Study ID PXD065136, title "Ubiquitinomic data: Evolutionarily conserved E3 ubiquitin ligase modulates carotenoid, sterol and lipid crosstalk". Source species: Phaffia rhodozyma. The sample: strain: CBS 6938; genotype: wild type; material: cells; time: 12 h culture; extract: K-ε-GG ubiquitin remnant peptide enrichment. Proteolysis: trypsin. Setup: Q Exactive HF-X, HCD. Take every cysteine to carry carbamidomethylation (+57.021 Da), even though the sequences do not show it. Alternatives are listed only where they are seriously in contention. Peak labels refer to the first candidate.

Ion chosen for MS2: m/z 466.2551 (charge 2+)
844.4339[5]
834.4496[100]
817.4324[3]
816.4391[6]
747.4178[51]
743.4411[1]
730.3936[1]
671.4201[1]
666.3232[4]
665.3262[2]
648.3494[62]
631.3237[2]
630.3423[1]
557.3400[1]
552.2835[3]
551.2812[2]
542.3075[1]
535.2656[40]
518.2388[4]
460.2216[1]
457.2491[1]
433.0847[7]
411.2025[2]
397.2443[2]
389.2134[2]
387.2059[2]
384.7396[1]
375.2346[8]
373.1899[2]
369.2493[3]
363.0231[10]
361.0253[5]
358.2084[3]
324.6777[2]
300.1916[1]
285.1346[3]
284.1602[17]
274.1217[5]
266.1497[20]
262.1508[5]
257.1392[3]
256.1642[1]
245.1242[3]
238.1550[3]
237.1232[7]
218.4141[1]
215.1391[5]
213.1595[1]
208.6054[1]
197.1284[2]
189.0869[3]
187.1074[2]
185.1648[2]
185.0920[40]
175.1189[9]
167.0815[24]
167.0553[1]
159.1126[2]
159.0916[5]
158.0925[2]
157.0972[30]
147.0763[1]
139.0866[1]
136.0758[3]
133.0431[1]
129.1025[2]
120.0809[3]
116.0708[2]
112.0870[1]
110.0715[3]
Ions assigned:
175.1189: y1+ +R
262.1508: y2+ +S
375.2346: y3+ +L
535.2656: y4+ +C
648.3494: y5+ +L
324.6777: y5++
747.4178: y6+ +V
834.4496: y7+ +S
185.0920: b2+ +PS
284.1602: b3+ +V
397.2443: b4+ +L
158.0925: y1-NH3+
245.1242: y2-NH3+
358.2084: y3-NH3+
518.2388: y4-NH3+
630.3423: y5-H2O+
631.3237: y5-NH3+
730.3936: y6-NH3+
816.4391: y7-H2O+
167.0815: b2-H2O+
266.1497: b3-H2O+
157.0972: a2+
256.1642: a3+
369.2493: a4+
457.2491: parent-H2O++
159.1126: internal SV-CO
185.1648: internal VL-CO
187.1074: internal SV
213.1595: internal VL
274.1217: internal LC
300.1916: internal SVL
373.1899: internal VLC
387.2059: internal LCL
460.2216: internal SVLC
112.0870: imm. R-NH3
133.0431: imm. C(cam)
Top candidate: PSVLCLSR
Probability correct: 99%
Precursor mass error: -0.0 ppm
Intensity explained: 82%
Bond coverage: 7 of 7
Species: Phaffia rhodozyma
Termini: one end was not made by the enzyme
Residues whose order the peaks leave open: none